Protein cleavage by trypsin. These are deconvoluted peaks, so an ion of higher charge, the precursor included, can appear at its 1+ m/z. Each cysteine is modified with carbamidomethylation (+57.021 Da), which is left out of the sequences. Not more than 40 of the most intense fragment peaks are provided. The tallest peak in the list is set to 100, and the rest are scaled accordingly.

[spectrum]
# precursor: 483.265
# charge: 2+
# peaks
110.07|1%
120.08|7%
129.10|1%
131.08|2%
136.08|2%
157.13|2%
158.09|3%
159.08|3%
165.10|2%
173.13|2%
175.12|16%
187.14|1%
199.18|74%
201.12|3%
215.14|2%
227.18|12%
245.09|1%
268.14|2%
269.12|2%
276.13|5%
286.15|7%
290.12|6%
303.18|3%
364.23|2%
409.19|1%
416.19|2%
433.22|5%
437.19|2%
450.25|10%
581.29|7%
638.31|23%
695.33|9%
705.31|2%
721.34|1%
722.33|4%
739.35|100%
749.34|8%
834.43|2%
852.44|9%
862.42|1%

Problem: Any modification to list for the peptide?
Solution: Modifications to report: none.

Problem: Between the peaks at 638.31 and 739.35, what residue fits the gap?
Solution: A gap of 101.04 fits threonine (T), residue mass 101.05.

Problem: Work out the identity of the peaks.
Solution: 120.08: imm(F) | 131.08: int. TG-CO | 158.09: y1-NH3+ | 159.08: int. TG | 175.12: y1+ | 187.14: int. IT-CO | 199.18: a2+ | 215.14: int. IT | 227.18: b2+ | 276.13: int. FQ | 286.15: y2-NH3+ | 290.12: int. TGM | 303.18: y2+ | 433.22: y3-NH3+ | 437.19: int. TGMF | 450.25: y3+ | 581.29: y4+ | 638.31: y5+ | 721.34: y6-H2O+ | 722.33: y6-NH3+ | 739.35: y6+ | 834.43: y7-H2O+ | 852.44: y7+

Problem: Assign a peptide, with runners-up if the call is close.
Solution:
#1 LITGMFQR [0.99]

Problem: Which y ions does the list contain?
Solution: y1, y2, y3, y4, y5, y6 and y7.

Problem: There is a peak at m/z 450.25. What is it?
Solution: mz=450.25; ion=y3+; description=the last 3 residues (FQR), charge 1+

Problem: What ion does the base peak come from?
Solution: The ion y6+ gives the peak at m/z 739.35; it corresponds to the last 6 residues (TGMFQR), charge 1+.